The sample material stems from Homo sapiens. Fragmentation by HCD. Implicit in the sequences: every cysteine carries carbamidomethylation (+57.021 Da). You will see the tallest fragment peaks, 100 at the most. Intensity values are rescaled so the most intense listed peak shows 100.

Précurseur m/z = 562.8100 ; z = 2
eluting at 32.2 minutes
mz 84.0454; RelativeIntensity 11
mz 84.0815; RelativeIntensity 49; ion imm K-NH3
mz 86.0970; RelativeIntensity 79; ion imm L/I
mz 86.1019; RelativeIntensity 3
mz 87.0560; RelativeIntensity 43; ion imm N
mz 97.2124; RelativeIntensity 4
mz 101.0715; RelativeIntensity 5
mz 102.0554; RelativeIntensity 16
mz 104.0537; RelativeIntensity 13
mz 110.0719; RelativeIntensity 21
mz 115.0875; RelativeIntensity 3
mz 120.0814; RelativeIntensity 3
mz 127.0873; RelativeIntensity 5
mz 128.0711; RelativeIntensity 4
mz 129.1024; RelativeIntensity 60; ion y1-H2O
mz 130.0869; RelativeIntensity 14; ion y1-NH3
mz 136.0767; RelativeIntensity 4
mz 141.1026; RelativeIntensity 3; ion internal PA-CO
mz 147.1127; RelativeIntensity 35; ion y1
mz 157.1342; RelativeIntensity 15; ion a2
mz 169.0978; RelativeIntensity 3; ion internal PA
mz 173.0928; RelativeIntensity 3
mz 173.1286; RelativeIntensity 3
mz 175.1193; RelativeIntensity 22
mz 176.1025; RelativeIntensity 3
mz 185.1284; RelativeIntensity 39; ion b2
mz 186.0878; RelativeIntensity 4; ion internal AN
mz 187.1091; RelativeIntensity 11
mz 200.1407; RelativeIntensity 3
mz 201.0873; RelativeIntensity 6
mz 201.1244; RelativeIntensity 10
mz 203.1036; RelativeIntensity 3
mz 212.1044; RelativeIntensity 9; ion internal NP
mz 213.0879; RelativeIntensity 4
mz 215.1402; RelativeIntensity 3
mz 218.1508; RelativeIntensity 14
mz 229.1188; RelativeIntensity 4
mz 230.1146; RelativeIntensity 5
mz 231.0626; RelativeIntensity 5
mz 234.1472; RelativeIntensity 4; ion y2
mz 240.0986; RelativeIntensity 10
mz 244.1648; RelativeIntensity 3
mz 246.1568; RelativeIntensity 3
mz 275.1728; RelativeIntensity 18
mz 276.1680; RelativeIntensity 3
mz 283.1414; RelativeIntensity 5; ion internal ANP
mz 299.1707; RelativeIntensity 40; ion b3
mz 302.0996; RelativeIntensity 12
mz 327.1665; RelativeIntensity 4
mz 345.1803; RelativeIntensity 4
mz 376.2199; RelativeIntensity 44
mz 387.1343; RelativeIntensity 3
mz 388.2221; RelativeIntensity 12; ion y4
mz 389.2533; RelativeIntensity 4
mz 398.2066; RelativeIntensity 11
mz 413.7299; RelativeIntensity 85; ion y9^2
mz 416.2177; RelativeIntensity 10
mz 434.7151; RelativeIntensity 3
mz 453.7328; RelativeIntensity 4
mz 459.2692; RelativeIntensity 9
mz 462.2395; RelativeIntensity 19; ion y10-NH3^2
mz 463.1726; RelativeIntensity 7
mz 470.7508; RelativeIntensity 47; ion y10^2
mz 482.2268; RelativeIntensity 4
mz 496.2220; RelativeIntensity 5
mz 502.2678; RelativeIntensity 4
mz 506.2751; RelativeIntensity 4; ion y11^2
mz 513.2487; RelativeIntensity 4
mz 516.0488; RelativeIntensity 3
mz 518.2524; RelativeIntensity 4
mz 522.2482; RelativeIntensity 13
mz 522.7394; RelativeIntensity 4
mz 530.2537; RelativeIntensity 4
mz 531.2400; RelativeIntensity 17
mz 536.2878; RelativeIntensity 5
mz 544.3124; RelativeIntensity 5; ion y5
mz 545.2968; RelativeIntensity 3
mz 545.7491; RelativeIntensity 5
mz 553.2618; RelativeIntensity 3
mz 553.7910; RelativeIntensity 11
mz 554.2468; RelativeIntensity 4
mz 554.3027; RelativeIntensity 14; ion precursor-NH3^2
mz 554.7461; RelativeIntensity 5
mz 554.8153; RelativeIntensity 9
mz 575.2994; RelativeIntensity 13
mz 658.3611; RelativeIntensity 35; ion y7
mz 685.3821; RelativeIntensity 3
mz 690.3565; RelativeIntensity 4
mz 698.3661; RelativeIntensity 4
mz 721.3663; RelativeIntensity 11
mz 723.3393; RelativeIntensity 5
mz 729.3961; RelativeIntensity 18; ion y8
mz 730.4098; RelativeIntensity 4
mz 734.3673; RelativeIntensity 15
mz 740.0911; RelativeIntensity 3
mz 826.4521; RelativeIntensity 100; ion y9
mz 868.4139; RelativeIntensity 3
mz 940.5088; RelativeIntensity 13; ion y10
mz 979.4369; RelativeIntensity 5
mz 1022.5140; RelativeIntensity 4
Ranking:
* LANPAGGRPGSK, probability 90%
Chemical formula: C47H81N17O15; Calculated monoisotopic mass: 1123.6098 Da; Precursor mass error: -3.9 ppm; Explained intensity: 59%; Backbone bonds with an ion: 9 of 11; Protein match: SHC-transforming protein 1 (SHC1, P29353); Position in protein: 70-81; Taxon: Homo sapiens; Observed mass: 1123.605 Da